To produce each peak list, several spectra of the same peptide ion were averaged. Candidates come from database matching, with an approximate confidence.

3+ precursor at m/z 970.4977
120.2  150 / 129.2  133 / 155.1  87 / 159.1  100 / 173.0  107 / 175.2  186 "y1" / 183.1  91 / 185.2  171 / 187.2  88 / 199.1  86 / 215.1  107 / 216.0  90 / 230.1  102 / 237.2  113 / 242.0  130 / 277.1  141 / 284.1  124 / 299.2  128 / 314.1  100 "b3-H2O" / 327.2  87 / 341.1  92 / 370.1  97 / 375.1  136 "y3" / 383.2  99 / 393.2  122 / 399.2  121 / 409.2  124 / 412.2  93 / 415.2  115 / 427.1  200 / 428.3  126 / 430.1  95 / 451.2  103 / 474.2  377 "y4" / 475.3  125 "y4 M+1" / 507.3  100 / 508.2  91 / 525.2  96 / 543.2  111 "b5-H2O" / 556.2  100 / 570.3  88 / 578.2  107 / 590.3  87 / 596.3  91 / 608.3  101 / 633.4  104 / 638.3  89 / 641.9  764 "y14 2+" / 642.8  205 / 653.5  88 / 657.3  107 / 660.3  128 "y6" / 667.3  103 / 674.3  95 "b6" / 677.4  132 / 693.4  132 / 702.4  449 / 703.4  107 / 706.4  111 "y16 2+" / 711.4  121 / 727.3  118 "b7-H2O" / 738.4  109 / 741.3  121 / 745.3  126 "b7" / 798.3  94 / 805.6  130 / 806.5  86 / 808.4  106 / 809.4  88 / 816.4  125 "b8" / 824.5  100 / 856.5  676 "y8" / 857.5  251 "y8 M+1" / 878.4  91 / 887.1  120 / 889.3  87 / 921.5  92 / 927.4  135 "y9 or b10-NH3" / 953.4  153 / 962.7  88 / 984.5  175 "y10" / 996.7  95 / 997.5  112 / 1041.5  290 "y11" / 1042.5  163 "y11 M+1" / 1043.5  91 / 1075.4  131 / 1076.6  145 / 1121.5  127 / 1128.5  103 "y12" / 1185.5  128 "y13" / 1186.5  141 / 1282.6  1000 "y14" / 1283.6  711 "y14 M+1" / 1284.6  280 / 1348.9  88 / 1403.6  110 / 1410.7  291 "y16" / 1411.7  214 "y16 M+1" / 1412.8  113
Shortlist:
1. MTVTQLAAAGSAGGPSVGAPGSGGAPVADVSLR (0.99)
Mods: none; Molecular formula: C122H205N37O43S; Calculated monoisotopic mass: 2908.4713 Da; Explained intensity: 43%; Cleavages seen: 14 of 32; Order taken from the database: M1-L6, A9-V17, G18-A19, G24-A25, P26-V27, A28-D29, S31-L32

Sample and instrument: The origin of the sample is Zea mays. The method of fragmentation was HCD. Fragment masses are of low resolution, good to about 0.5 m/z.